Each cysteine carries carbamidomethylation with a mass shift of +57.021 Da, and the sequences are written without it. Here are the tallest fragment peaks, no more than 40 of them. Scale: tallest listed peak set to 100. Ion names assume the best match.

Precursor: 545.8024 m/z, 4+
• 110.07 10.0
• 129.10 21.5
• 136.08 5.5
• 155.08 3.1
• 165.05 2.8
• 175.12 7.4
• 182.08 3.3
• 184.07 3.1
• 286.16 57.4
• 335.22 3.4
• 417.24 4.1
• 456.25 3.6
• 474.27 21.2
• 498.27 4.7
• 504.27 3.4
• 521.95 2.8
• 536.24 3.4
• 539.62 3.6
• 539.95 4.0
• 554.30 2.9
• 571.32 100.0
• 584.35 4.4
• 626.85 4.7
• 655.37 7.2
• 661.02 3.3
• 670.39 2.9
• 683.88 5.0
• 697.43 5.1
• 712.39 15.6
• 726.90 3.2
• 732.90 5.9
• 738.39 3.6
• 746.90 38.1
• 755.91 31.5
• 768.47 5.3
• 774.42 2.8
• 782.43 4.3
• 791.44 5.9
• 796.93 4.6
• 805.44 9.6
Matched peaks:
175.12	y1 +R
417.24	y3 +IE
474.27	y4 +G
571.32	y5 +P
286.16	y5^2
670.39	y6 +V
584.35	b5
697.43	b6 +I
768.47	b7 +A
626.85	b13^2
655.37	b14^2 +G
683.88	b15^2 +G
456.25	b15^3
712.39	b16^2 +G
755.91	b17^2 +S
504.27	b17^3
805.44	b18^2 +V
554.30	y5-NH3
746.90	b17-H2O^2
796.93	b18-NH3^2
155.08	internal PG
First choice: KRGEIIAKQGGGGGGGSVPGIER (confidence 0.99)
Modifications: none
Chemical formula: C91H158N32O30
Calculated mass: 2179.1822 Da
Bond coverage: 12 of 22
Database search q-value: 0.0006
Protein: Heterogeneous nuclear ribonucleoprotein M (HNRNPM, P52272)
Taxon: Homo sapiens
Measured neutral mass: 2179.180 Da
Stretches of unproven order: K1-I5, K8-G13, I21-E22

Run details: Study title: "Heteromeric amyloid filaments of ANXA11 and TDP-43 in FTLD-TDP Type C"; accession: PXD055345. Taxon: Homo sapiens. The sample: material: prefrontal cortex, sarkosyl-insoluble filament extract; clinical group: FTLD-TDP type C; extract: sarkosyl-insoluble, chymotrypsin digest; fraction: 4. The proteins were cleaved with chymotrypsin. Instrument: Q Exactive Plus; fragmentation: HCD.